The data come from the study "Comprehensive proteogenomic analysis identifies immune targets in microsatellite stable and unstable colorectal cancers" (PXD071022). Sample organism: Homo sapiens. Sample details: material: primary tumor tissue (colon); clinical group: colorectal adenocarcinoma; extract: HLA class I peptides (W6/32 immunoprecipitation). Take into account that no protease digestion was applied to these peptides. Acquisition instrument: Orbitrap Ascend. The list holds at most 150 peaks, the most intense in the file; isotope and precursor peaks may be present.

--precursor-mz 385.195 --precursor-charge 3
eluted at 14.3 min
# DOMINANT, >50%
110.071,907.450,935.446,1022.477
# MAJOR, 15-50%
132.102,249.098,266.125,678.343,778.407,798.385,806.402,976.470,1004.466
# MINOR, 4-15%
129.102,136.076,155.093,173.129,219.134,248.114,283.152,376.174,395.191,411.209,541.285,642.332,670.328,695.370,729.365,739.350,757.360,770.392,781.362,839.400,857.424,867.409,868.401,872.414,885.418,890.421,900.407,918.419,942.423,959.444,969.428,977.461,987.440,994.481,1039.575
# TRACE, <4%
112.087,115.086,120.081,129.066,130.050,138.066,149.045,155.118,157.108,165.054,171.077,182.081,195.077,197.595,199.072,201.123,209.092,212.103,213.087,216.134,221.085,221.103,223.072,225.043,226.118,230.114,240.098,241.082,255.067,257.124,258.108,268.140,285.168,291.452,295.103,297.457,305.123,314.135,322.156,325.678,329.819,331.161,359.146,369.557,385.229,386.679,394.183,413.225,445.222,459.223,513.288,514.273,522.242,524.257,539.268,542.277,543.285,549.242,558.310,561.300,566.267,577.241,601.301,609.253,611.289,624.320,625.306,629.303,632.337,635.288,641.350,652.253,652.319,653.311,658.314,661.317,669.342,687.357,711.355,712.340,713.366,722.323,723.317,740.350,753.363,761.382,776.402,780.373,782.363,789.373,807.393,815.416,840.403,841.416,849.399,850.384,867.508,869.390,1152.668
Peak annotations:
  132.102 y1
  219.134 y2
  632.337 y5
  266.125 b2
  394.183 b3
  197.595 b3 2+
  522.242 b4
  678.343 b5
  806.402 b6
  935.446 b7
  1022.477 b8
  201.123 y2-H2O
  248.114 b2-H2O
  249.098 b2-NH3
  376.174 b3-H2O
  661.317 b5-NH3
  331.161 b5-NH3 2+
  789.373 b6-NH3
  395.191 b6-NH3 2+
  918.419 b7-NH3
  459.223 b7-H2O 2+
  1004.466 b8-H2O
  778.407 a6
  907.450 a7
  994.481 a8
  230.114 internal-QE-CO
  240.098 internal-QE-H2O
  257.124 internal-QQ
  258.108 internal-QE
  285.168 internal-QR
  413.225 internal-QQR
  541.285 internal-QQQR
  110.071 imm H
  112.087 imm R-NH3
Candidates:
#1 HQQQRQESL | 0.99
Mods: none
Chemical formula: C46H76N18O17
Calculated monoisotopic mass: 1152.5636 Da
Bonds covered: 7 of 8
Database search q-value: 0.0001
From protein: Ena/VASP-like protein (EVL, Q9UI08)
Organism: Homo sapiens
Precursor neutral mass: 1152.563 Da
Order taken from the database: H1-Q2